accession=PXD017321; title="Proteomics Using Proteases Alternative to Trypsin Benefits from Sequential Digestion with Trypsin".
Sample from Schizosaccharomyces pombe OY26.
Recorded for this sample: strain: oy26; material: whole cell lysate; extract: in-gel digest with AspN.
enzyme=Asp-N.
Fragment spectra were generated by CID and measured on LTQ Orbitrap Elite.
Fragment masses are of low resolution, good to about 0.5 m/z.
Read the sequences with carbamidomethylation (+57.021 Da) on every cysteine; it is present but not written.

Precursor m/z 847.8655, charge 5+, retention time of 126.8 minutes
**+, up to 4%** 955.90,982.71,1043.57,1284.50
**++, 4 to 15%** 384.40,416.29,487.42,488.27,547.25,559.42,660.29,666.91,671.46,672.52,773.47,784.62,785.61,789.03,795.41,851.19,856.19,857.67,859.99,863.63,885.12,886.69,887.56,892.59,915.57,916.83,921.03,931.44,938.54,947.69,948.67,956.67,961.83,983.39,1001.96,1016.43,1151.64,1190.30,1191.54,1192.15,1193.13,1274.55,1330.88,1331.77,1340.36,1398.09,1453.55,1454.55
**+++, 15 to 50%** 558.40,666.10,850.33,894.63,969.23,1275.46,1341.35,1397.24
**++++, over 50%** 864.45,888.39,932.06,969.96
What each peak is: 416.29 y3; 487.42 y4; 558.40 y5; 671.46 y6; 784.62 y7; 947.69 y8; 1330.88 y12; 666.10 y12 2+; 1340.36 b24 2+; 1453.55 b26 2+; 1151.64 b31 3+; 559.42 y5 13C; 672.52 y6 13C; 785.61 y7 13C; 948.67 y8 13C; 1331.77 y12 13C
Peptide call: VEAEQVHQSLRSLVLSYAHFSPSILIPASQYLLAAQLR, 90%
Calculated mass: 4234.2903 Da; Precursor error: +0.2 ppm; Bond coverage: 8 of 37; Source protein: Fatty acid synthase subunit beta (fas1, Q9UUG0); Residues: 2-39; Protein's organism: Schizosaccharomyces pombe; Observed mass: 4234.291 Da; Order not fixed by the main ion series: V1-I24, P27-Q30, Q36-R38